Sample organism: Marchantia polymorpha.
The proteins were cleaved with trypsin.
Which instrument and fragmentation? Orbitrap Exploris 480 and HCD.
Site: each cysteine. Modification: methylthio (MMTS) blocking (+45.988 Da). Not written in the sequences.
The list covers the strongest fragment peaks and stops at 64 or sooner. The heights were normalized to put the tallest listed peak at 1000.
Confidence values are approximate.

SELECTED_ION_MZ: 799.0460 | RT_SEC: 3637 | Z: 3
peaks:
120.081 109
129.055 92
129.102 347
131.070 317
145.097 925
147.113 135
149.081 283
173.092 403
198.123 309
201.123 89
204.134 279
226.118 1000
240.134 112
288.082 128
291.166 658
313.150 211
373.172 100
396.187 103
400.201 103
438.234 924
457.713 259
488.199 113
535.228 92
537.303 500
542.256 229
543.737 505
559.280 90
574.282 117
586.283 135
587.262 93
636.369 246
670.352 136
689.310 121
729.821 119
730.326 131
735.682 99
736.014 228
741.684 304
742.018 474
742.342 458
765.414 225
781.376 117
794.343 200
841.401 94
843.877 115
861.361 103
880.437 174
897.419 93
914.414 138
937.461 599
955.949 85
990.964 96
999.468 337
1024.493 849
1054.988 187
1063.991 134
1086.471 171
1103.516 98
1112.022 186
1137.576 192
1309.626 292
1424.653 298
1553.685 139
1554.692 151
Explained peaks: 147.113 (y1 +K) | 204.134 (y2 +G) | 291.166 (y3 +S) | 438.234 (y4 +F) | 537.303 (y5 +V) | 636.369 (y6 +V) | 765.414 (y7 +E) | 880.437 (y8 +D) | 937.461 (y9 +G) | 1024.493 (y10 +S) | 1137.576 (y11 +L) | 1309.626 (y13 +GD) | 1424.653 (y14 +N(+0.98)) | 1553.685 (y15 +E) | 841.401 (y16 2+ +K) | 955.949 (y18 2+ +TQ) | 999.468 (y19 2+ +S) | 1112.022 (y21 2+ +PQ) | 741.684 (y21 3+) | 173.092 (b2 +TA) | 586.283 (b6) | 129.102 (y1-H2O) | 1054.988 (y20-NH3 2+) | 1103.516 (y21-NH3 2+) | 145.097 (a2) | 198.123 (internal-PQ-CO) | 201.123 (internal-LS) | 226.118 (internal-PQ) | 288.082 (internal-N(+0.98)GD) | 313.150 (internal-PQS) | 373.172 (internal-KEN(+0.98)) | 542.256 (internal-PQSTQ) | 670.352 (internal-PQSTQK) | 120.081 (Imm-F) | 742.018 (y21 3+ 13C) | 1554.692 (y15 13C)
Leading candidate: TAPQSTQKEN(+0.98)GDLSGDEVVFSGK (98%)
PTMs: deamidation on N10
Elemental formula: C100H159N27O41
Monoisotopic mass: 2394.1187 Da
Intensity explained: 72%
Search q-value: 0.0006
Observed mass: 2394.116 Da
Stretches of unproven order: T1-A2, P3-Q4, G11-D12